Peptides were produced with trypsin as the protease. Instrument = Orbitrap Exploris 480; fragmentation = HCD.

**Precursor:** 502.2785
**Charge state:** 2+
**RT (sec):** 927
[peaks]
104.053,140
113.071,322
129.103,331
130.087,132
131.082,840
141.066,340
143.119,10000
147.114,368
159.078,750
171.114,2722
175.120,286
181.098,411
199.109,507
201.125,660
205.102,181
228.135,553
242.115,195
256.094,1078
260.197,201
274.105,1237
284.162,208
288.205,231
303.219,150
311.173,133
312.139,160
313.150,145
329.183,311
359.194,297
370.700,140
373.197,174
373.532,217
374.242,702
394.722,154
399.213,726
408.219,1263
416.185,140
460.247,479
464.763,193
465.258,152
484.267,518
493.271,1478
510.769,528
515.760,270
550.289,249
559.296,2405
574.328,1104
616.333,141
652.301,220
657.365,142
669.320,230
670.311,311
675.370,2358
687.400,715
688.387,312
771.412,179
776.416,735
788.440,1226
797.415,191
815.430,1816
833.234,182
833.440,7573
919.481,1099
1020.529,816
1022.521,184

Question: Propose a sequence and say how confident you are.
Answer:
1. GIGTTAENLK (confidence 0.99)

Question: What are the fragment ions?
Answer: a2 143.119, y8 833.440, b2 171.114, y6 675.370, y8-H2O 815.430, precursor-H2O^2+ 493.271, y8-H2O^2+ 408.219, y5 574.328, internal GT-CO 131.082, internal GT 159.078, y7 776.416, y3 374.242, b3 228.135, y1 147.114, internal GT-H2O 141.066, y1-H2O 129.103, b4 329.183, y2 260.197, y9-H2O^2+ 464.763, y9-NH3^2+ 465.258, y6-H2O 657.365, b4-H2O 311.173, y1-NH3 130.087

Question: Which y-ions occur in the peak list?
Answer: y1, y2, y3, y5, y6, y7 and y8.

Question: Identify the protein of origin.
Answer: Rubrerythrin (C3Y92_09105, A0A4P6HKD0, Solidesulfovibrio carbinolicus), residues 61 to 70.

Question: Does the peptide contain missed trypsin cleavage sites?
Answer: Zero missed sites.

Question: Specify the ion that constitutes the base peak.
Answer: At m/z 143.119: a2, corresponding to the first 2 residues (GI), charge 1+, minus CO.